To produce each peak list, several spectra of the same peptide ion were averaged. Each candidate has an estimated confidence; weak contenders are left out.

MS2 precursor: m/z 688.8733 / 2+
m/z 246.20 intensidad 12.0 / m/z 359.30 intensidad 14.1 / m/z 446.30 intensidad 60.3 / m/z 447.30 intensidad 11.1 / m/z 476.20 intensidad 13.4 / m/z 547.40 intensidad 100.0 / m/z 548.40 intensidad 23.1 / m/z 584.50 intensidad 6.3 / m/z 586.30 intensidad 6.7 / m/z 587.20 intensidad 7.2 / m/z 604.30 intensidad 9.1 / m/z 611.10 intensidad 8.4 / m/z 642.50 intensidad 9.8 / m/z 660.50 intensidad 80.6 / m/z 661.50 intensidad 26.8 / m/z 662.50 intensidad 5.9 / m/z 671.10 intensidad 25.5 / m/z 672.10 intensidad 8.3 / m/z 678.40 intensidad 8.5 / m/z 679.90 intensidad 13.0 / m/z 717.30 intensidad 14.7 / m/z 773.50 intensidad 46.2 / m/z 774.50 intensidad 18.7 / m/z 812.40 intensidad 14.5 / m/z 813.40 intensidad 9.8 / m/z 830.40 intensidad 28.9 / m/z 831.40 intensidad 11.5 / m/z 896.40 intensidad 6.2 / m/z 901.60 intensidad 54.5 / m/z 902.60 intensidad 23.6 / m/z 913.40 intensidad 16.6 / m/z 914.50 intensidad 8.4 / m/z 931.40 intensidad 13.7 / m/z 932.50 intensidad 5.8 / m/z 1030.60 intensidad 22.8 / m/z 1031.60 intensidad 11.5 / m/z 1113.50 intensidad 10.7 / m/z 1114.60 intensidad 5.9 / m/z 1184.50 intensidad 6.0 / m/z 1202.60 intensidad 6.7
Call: Q[Gln->pyro-Glu]VHQALRDALSR
Match probability: 90%
Also possible: none close
Modified residues: cyclisation to pyroglutamate on Q1
Chemical formula: C58H97N21O18
Residues the ladder does not order: Q1-Q4, R7-D8, A9-S11
Peak assignments:
mz,ion
446.30,y4
717.30,y6
359.30,y6^2
830.40,y7
901.60,y8
476.20,b4
547.40,b5
660.50,b6
931.40,b8
1202.60,b11
812.40,y7-H2O
913.40,b8-H2O
1184.50,b11-H2O
679.90,prec-H2O^2
447.30,y4 13C
548.40,b5 13C
661.50,b6 13C
813.40,y7-H2O 13C
831.40,y7 13C
902.60,y8 13C
932.50,b8 13C

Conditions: Material from Rattus norvegicus was analysed. Fragmentation type: CID. Fragment tolerance: 0.5 m/z.